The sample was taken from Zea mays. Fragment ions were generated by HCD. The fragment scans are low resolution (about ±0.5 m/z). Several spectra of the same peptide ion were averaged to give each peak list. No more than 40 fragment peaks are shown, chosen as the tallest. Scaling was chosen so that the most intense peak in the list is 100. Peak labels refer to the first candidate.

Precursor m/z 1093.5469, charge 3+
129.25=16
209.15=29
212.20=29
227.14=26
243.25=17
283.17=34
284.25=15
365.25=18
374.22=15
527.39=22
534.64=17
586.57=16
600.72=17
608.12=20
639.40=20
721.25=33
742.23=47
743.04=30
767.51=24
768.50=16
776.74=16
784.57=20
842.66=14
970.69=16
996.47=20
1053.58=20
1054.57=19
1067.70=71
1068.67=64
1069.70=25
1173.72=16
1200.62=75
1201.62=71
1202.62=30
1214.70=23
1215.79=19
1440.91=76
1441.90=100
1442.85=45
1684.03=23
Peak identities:
586.57,y5
784.57,y7 +VV
970.69,y9 +SV
1067.70,y10 +P
534.64,y10++
1214.70,y11 +F
608.12,y11++
1440.91,y13 +PE
721.25,y13++
1684.03,y15 +NQ[+0.9840]
842.66,y15++
209.15,b2 +HA
365.25,b4 +GV
996.47,b9
1053.58,b10 +G
527.39,b10++
1200.62,b11 +F
600.72,b11++
742.23,b14++ +PNA
129.25,y1-H2O
767.51,b7 or y7-NH3
1201.62,b11 isotope
1215.79,y11 isotope
Best match: HAGVC[+57.0215]LETQGFPNAINQ[+0.9840]PEFPSVVVRPGEK
Match probability: 0.45
Could also be: HAGVC[+57.0215]LETQGFPNAIN[+0.9840]QPEFPSVVVRPGEK (0.35); HAGVC[+57.0215]LETQGFPN[+0.9840]AINQPEFPSVVVRPGEK (0.10)
Localization is not certain.